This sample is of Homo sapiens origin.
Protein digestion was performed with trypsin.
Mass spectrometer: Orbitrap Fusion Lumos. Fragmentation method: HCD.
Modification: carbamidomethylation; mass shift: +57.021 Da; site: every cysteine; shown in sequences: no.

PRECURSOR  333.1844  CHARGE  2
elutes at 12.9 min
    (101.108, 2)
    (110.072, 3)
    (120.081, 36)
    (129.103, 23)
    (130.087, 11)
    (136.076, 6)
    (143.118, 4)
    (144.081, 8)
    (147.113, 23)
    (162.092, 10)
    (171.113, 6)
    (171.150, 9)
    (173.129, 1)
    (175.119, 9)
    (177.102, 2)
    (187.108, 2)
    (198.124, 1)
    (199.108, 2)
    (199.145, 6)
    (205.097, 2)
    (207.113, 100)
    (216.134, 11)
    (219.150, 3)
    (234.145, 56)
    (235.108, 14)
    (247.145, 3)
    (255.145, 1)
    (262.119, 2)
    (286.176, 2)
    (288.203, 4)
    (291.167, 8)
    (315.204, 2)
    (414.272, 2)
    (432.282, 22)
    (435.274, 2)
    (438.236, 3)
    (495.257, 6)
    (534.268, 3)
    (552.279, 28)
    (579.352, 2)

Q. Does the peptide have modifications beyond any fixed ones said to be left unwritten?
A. None.

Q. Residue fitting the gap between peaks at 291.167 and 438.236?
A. That is a gap of 147.069, so it matches phenylalanine (F) (residue mass 147.068).

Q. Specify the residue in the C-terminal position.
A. Lysine, i.e. K.

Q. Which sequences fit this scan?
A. LGGFGSK (99%)

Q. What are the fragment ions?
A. 234.15 -> y2, 120.08 -> F immonium, 552.28 -> y6, 147.11 -> y1, 129.10 -> y1-H2O, 216.13 -> y2-H2O, 130.09 -> y1-NH3, 291.17 -> y3, 171.11 -> b2, 495.26 -> y5, 143.12 -> a2, 438.24 -> y4, 534.27 -> y6-H2O, 101.11 -> K immonium, 205.10 -> GF internal, 262.12 -> GGF internal, 177.10 -> GF-CO internal